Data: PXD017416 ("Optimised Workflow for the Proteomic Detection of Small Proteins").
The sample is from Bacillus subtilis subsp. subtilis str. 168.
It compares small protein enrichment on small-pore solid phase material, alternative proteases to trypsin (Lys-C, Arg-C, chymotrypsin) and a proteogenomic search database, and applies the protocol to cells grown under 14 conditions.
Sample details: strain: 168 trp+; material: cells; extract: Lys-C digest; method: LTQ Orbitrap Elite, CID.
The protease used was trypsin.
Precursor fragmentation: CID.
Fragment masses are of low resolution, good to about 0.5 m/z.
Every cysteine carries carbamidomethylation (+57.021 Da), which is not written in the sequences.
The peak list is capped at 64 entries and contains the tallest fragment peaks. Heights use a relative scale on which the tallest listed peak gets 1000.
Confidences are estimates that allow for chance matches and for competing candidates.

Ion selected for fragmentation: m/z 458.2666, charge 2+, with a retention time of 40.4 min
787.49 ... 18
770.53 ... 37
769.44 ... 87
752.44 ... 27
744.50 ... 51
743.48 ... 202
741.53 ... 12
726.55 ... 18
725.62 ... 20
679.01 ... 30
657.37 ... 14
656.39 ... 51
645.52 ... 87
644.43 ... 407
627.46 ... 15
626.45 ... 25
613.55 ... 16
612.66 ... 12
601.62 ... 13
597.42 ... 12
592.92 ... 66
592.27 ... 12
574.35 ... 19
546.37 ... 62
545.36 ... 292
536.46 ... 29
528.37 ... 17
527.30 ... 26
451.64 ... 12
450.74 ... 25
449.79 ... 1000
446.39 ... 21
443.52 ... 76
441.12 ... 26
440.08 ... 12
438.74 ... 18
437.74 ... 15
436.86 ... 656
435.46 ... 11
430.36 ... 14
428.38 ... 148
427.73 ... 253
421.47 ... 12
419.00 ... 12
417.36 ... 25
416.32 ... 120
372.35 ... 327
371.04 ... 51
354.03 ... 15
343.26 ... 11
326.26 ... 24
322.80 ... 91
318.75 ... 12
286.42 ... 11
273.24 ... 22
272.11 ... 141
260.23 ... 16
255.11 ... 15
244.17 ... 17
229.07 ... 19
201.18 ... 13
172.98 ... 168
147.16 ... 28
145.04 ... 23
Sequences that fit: {"(+43.01)-EVVERIK": "90%"}
Chemical formula: C39H70N12O13
Error: +0.1 ppm
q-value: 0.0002
Source protein: Transcription elongation factor GreA (greA, P80240)
Residues: 31-37
Stretches of unproven order: none
Annotation:
| m/z | ion |
|---|---|
| 147.16 | y1 |
| 416.32 | y3 |
| 545.36 | y4 |
| 644.43 | y5 |
| 322.80 | y5^2+ |
| 743.48 | y6 |
| 372.35 | y6^2+ |
| 172.98 | b1 |
| 272.11 | b2 |
| 656.39 | b5 |
| 769.44 | b6 |
| 527.30 | y4-H2O |
| 626.45 | y5-H2O |
| 752.44 | b6-NH3 |
| 145.04 | a1 |
| 417.36 | y3 isotope |
| 546.37 | y4 isotope |
| 645.52 | y5 isotope |
| 657.37 | b5 isotope |
| 744.50 | y6 isotope |
| 770.53 | b6 isotope |